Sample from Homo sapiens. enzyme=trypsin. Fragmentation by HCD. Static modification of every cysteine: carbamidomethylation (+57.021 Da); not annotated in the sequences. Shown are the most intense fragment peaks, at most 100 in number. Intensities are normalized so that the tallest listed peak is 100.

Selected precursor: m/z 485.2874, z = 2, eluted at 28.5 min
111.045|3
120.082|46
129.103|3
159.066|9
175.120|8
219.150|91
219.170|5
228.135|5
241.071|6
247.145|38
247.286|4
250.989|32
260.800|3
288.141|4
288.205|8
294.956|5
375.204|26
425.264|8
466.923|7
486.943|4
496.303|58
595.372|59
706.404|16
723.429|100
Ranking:
  FVQVAHLR 0.99
Monoisotopic mass: 968.5556 Da; Precursor error: +4.8 ppm; Cleavages seen: 6 of 7; Observed mass: 968.560 Da; Order not fixed by the main ion series: F1-V2
Peak labels:
120.082	F immonium
175.120	y1
219.150	a2
228.135	int(VQ)
247.145	b2
288.205	y2
375.204	b3
425.264	y3
496.303	y4
595.372	y5
706.404	y6-NH3
723.429	y6